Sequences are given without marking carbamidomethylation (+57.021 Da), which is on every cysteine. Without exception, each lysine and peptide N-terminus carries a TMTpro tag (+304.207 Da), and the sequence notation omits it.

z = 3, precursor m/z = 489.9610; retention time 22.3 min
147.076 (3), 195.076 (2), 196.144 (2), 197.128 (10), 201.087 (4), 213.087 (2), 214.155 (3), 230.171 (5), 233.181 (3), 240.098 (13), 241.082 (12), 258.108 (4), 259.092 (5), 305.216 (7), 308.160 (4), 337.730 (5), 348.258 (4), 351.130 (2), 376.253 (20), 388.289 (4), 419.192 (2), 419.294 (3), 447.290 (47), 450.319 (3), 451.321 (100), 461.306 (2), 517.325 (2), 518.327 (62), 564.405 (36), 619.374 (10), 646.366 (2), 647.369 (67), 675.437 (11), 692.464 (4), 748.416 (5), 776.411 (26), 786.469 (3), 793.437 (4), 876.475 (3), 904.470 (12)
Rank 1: AAAEEQIK (prob. 99%)
Modifications: only the fixed ones
Molecular formula: C52[13C]14H112N12[15N]4O20
Theoretical neutral mass: 1466.8590 Da
Matched intensity: 88%
Bonds covered: 7 of 7
Protein match: Importin-9 (IPO9, Q96P70)
Observed mass: 1466.861 Da
Ion assignments: {"201.087": "internal AE", "240.098": "internal EQ-H2O", "241.082": "internal EE-H2O", "258.108": "internal EQ", "259.092": "internal EE", "305.216": "whole tag", "348.258": "a1", "376.253": "b1", "419.294": "a2", "447.290": "b2", "451.321": "y1", "518.327": "b3", "564.405": "y2", "619.374": "a4", "647.369": "b4", "675.437": "y3-NH3", "692.464": "y3", "748.416": "a5", "776.411": "b5", "876.475": "a6", "904.470": "b6"}

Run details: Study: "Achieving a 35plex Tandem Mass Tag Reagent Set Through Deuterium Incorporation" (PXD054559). The analysed material came from Homo sapiens. Digestion of the proteins employed trypsin. Method used for fragmentation: HCD.